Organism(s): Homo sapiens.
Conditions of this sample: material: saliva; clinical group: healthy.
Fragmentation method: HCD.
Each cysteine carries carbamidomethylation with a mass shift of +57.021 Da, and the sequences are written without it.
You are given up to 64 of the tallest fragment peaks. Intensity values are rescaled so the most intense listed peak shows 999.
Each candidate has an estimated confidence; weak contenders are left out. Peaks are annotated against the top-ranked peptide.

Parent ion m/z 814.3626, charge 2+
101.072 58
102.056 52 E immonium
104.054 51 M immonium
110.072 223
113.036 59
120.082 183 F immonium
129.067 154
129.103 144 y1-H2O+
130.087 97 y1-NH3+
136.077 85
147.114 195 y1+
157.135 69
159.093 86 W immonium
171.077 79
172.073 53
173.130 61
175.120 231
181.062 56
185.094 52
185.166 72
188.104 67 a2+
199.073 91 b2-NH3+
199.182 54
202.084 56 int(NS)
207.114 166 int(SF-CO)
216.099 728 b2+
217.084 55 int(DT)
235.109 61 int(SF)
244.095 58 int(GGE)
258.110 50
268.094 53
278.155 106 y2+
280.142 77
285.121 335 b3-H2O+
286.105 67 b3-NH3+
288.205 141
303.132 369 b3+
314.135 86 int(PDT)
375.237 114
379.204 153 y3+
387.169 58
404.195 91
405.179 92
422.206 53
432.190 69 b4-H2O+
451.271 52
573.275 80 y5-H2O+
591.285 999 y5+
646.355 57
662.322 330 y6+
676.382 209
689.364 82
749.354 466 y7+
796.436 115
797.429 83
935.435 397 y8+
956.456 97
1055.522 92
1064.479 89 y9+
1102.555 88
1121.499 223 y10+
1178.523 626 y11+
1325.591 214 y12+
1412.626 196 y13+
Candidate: TNSFGGEWSAPDTMK
Confidence: 0.99
Other contenders: n/a
Molecular formula: C70H102N18O25S | Mass error: +7.5 ppm | Share of listed intensity explained: 70% | Taxon: Homo sapiens | Order not fixed by the main ion series: T1-N2, P11-D12